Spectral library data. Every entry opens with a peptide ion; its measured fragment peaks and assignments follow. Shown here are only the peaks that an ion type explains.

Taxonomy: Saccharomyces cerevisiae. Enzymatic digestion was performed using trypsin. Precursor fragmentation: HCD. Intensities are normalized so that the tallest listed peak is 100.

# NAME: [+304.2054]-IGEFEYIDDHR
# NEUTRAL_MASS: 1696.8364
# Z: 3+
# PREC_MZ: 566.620
156.593 [1] <y2^2+>
157.108 [3] <y1-H2O>
158.092 [5] <y1-NH3>
175.119 [37] <y1>
187.071 [3] <int(GE)>
225.098 [2] <int(DH-CO)>
249.123 [4] <int(EF-CO)>
253.093 [4] <int(DH)>
277.118 [4] <int(EF)>
294.167 [9] <y2-H2O>
295.151 [8] <y2-NH3>
305.214 [11] <cleaved tag>
312.178 [100] <y2>
368.120 [3] <int(DDH)>
390.303 [14] <a1>
410.178 [3] <y3-NH3>
418.298 [28] <b1>
427.205 [9] <y3>
475.320 [29] <b2>
524.221 [2] <y4-H2O>
525.205 [2] <y4-NH3>
542.231 [15] <y4>
576.367 [20] <a3>
604.362 [71] <b3>
637.305 [1] <y5-H2O>
638.290 [2] <y5-NH3>
655.315 [12] <y5>
723.436 [12] <a4>
751.430 [16] <b4>
800.368 [1] <y6-H2O>
818.378 [9] <y6>
852.478 [5] <a5>
880.472 [12] <b5>
929.409 [3] <y7-H2O>
947.421 [2] <y7>
Estimated probability: 0.99

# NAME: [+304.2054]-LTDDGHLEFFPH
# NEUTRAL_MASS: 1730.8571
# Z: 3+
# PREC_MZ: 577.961
156.077 [86] <y1>
167.093 [10] <int(GH-CO)>
195.088 [10] <int(GH)>
215.139 [5] <int(LE-CO)>
223.155 [5] <int(HL-CO)>
235.119 [66] <y2-H2O>
243.134 [14] <int(LE)>
251.150 [7] <int(HL)>
253.129 [49] <y2>
305.214 [15] <cleaved tag>
308.171 [4] <int(GHL)>
310.114 [7] <int(DGH)>
362.182 [4] <int(HLE-H2O)>
380.192 [3] <int(HLE)>
390.202 [4] <int(LEF)>
390.303 [10] <a1>
418.298 [23] <b1>
423.198 [2] <int(DGHL)>
425.141 [2] <int(DDGH)>
437.214 [4] <int(GHLE)>
463.238 [6] <b6-H2O^2+>
472.244 [60] <b6^2+>
501.335 [3] <b2-H2O>
519.346 [7] <b2>
527.261 [2] <int(HLEF)>
528.786 [9] <b7^2+>
593.307 [13] <b8^2+>
634.373 [20] <b3>
749.400 [33] <b4>
778.429 [3] <a5>
788.412 [3] <b5-H2O>
806.421 [100] <b5>
943.479 [4] <b6>
Estimated probability: 0.99

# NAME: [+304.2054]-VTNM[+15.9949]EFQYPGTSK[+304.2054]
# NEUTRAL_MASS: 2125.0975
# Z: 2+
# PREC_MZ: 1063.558
305.214 [28] <cleaved tag>
376.287 [20] <a1>
404.283 [41] <b1>
451.320 [20] <y1>
505.330 [22] <b2>
538.352 [23] <y2>
591.379 [10] <a3>
619.371 [16] <b3>
639.401 [10] <y3>
696.421 [12] <y4>
793.474 [100] <y5>
831.453 [22] <b5-CH4SO>
895.448 [14] <b5>
956.536 [18] <y6>
978.519 [16] <b6-CH4SO>
1106.577 [34] <b7-CH4SO>
1269.637 [10] <b8-CH4SO>
Estimated probability: 0.99

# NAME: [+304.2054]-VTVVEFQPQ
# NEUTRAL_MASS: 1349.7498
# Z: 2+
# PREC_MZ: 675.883
130.050 [13] <y1-NH3>
147.076 [55] <y1>
227.102 [11] <y2-NH3>
229.118 [4] <int(VE)>
244.129 [100] <y2>
305.215 [11] <cleaved tag>
354.177 [4] <y3-H2O>
376.287 [15] <a1>
404.283 [37] <b1>
487.320 [9] <b2-H2O>
505.331 [41] <b2>
576.404 [12] <a3>
586.388 [11] <b3-H2O>
604.399 [52] <b3>
703.468 [27] <b4>
832.510 [30] <b5>
Estimated probability: 0.99